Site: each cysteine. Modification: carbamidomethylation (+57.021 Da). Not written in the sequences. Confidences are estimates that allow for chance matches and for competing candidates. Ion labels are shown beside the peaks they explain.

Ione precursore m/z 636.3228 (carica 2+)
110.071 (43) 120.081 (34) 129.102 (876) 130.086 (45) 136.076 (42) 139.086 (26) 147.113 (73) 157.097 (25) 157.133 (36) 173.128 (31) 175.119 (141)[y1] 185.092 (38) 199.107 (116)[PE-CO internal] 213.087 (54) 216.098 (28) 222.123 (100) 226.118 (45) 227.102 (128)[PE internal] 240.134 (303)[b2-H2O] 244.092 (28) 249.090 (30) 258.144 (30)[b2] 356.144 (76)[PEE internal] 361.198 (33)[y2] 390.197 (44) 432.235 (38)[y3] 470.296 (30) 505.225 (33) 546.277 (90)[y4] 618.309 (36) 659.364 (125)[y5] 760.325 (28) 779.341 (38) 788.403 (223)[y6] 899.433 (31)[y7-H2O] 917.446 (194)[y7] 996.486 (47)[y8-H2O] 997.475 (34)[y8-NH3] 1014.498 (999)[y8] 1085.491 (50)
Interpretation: EKPEELNAWR
Probability correct: 99%
Mass error: +0.4 ppm
Intensity explained: 59%
Bond coverage: 8 of 9
Observed mass: 1270.631 Da

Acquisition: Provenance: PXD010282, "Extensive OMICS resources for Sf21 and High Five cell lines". The study's record names Spodoptera frugiperda and Trichoplusia ni. Conditions of this sample: strain: Sf21; material: cells; extract: tryptic peptides, high pH reversed-phase prefractionated; method: MaxQuant Andromeda peak list, HCD FTMS. Proteins were subjected to digestion with trypsin. Where isotope peaks gave a fragment's charge, it was converted to its singly charged m/z.